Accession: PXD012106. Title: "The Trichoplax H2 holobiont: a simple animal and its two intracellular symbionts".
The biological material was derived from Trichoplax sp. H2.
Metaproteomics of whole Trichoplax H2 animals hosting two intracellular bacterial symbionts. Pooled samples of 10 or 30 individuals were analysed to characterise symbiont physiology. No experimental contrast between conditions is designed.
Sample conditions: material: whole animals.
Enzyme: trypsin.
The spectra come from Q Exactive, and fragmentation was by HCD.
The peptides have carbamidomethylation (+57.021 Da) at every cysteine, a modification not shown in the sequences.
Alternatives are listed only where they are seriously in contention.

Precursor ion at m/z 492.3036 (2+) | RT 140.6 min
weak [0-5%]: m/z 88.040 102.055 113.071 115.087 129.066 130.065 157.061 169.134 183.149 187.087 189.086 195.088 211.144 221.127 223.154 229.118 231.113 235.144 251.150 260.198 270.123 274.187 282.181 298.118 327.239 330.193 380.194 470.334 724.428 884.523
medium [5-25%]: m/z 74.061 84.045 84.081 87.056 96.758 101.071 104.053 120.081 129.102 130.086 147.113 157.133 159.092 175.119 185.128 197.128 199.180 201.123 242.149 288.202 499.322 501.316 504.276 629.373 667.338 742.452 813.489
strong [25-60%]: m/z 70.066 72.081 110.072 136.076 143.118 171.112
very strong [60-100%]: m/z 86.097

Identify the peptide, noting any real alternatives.
VAALQNLVR (0.99)

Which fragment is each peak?
72.081 imm V, 84.045 imm Q-NH3, 86.097 imm L/I, 87.056 imm N, 101.071 imm Q, 143.118 a2, 157.133 internal AL-CO, 171.112 b2, 175.119 y1, 185.128 internal AL, 242.149 b3, 274.187 y2, 501.316 y4, 629.373 y5, 742.452 y6, 813.489 y7, 884.523 y8

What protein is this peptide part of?
Importin N-terminal domain-containing protein (TRIADDRAFT_54185, B3RRC4, Trichoplax adhaerens), residues 229 to 237.

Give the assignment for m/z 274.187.
Peak at m/z 274.187, assigned y2: the last 2 residues (VR), charge 1+.